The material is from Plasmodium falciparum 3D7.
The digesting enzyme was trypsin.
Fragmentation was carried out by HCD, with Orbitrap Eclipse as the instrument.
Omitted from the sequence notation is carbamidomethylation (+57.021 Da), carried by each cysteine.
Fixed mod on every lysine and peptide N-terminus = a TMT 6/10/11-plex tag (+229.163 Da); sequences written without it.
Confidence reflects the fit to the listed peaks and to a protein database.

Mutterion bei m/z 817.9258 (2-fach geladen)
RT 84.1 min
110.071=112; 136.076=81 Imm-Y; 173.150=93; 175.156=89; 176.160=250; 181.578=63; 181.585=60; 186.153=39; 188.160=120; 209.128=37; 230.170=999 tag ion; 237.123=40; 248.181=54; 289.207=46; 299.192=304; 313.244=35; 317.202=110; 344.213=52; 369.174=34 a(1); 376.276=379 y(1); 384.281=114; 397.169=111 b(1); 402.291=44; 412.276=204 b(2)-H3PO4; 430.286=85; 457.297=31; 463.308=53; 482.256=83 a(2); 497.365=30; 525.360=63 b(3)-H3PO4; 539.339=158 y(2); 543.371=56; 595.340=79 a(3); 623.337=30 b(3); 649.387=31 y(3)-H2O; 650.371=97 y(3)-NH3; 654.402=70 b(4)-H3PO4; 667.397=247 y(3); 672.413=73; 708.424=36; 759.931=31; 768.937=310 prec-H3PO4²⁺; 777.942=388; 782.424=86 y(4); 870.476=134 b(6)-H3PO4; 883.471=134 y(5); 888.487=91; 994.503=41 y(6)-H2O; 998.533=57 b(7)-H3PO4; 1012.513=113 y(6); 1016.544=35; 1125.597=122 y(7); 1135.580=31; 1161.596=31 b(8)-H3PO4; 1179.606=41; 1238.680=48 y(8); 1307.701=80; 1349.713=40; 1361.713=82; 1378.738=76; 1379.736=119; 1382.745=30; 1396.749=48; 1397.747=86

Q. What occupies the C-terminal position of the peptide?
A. Residue: lysine (K).

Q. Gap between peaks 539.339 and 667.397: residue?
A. The distance between the peaks is 128.058, which fits the residue mass of glutamine (Q), 128.059.

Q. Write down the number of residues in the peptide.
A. Residues: 9.

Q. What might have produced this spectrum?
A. S[+79.9663]ILETDQYK
Chance of being right: 99%

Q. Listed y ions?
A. y1, y2, y3, y4, y5, y6, y7 and y8.

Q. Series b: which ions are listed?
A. b1 and b3.

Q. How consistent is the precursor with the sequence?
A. Theory gives m/z 817.9258; the error is then 0.0 ppm.

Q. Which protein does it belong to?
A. choline-phosphate cytidylyltransferase (PF3D7_1316600, Q8IEE9), residues 471 to 479.